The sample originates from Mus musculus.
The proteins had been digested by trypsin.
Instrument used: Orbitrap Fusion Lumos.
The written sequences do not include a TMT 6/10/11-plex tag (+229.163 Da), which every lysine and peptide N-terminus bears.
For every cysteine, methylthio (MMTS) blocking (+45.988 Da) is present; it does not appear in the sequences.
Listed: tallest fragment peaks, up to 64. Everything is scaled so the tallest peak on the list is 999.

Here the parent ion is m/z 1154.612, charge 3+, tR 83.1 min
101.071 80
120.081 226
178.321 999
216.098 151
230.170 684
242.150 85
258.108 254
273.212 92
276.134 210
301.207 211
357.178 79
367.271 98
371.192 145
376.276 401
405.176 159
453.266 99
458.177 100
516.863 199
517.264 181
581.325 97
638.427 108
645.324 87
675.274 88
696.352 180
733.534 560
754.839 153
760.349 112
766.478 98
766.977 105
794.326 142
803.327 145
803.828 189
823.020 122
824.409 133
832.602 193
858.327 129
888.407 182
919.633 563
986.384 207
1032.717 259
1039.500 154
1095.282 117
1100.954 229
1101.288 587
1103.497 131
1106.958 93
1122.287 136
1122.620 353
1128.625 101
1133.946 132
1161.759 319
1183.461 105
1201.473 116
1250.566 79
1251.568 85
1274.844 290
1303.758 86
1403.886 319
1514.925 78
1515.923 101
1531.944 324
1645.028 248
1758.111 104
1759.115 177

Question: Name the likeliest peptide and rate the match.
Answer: AM(ox)S(ph)QDGASQFQEVILQELELSVKK (confident)

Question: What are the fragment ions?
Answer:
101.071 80 Imm-Q
120.081 226 Imm-F
178.321 999 n/a
216.098 151 internal SQ
230.170 684 cleaved tag
242.150 85 internal LQ
258.108 254 internal QE
273.212 92 a1
276.134 210 internal QF
301.207 211 b1
357.178 79 internal QEV
367.271 98 y2++
371.192 145 internal LQE
376.276 401 y1
405.176 159 internal FQE
453.266 99 n/a
458.177 100 n/a
516.863 199 y5++
517.264 181 b3-H3PO4
581.325 97 n/a
638.427 108 n/a
645.324 87 b4-H3PO4
675.274 88 n/a
696.352 180 n/a
733.534 560 y2
754.839 153 n/a
760.349 112 b5-H3PO4
766.478 98 y9++
766.977 105 y9++ 13C
794.326 142 b5-CH4SO
803.327 145 n/a
803.828 189 n/a
823.020 122 y10++
824.409 133 n/a
832.602 193 y3
858.327 129 b5
888.407 182 b7-H3PO4
919.633 563 y4
986.384 207 b7
1032.717 259 y5
1039.500 154 n/a
1095.282 117 n/a
1100.954 229 n/a
1101.288 587 n/a
1103.497 131 b9-H3PO4
1106.958 93 n/a
1122.287 136 n/a
1122.620 353 n/a
1128.625 101 n/a
1133.946 132 n/a
1161.759 319 y6
1183.461 105 b9-H2O
1201.473 116 b9
1250.566 79 b10-H3PO4
1251.568 85 b10-H3PO4 13C
1274.844 290 y7
1303.758 86 n/a
1403.886 319 y8
1514.925 78 y9-NH3
1515.923 101 y9-NH3 13C
1531.944 324 y9
1645.028 248 y10
1758.111 104 y11
1759.115 177 y11 13C

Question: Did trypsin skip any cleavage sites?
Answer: 1; cleavage was missed after K23.

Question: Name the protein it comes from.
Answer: UTP--glucose-1-phosphate uridylyltransferase (Ugp2, Q91ZJ5), residues 11 to 34.